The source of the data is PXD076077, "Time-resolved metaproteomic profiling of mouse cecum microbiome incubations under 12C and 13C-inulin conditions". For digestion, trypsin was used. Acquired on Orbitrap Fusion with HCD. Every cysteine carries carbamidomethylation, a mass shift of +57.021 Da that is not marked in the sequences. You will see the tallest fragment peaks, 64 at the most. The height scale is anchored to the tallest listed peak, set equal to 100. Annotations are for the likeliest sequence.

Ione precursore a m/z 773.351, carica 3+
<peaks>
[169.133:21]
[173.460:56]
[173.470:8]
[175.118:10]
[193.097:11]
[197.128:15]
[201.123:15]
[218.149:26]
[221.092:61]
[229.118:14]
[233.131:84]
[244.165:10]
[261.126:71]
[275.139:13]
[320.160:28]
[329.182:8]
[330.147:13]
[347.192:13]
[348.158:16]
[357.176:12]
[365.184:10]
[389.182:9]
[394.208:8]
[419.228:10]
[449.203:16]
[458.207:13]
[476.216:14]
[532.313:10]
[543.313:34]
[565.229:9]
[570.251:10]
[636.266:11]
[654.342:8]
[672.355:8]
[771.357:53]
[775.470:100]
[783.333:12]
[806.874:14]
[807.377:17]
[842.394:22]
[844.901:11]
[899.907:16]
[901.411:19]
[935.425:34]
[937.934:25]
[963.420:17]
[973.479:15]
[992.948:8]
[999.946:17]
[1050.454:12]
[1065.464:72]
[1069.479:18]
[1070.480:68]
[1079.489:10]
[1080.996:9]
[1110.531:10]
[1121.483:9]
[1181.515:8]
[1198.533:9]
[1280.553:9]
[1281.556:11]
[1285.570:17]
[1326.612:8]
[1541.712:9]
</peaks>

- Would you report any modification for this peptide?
  No, none to report.

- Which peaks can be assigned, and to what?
  a2 193.097
y2-NH3 201.123
y2 218.149
b2 221.092
b3 320.160
y3-H2O 329.182
y3 347.192
internal GVEA 357.176
b4 449.203
y5 543.313
y6-H2O 654.342
y6 672.355
y15²⁺ 771.357
y16²⁺ 806.874
y16²⁺ M+1 807.377
y17²⁺ 842.394
y18²⁺ 899.907
y19²⁺ 935.425
y9 973.479
y20²⁺ 999.946
y22-NH3²⁺ 1069.479
y10 1110.531
y12 1326.612
y15 1541.712

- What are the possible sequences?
  YGVEADAASGASEHTEAEPVEAK
Assignment confidence: 99%

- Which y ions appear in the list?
  y2, y3, y5, y6, y9, y10, y12, y15, y16, y17, y18, y19 and y20.

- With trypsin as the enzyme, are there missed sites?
  It has none.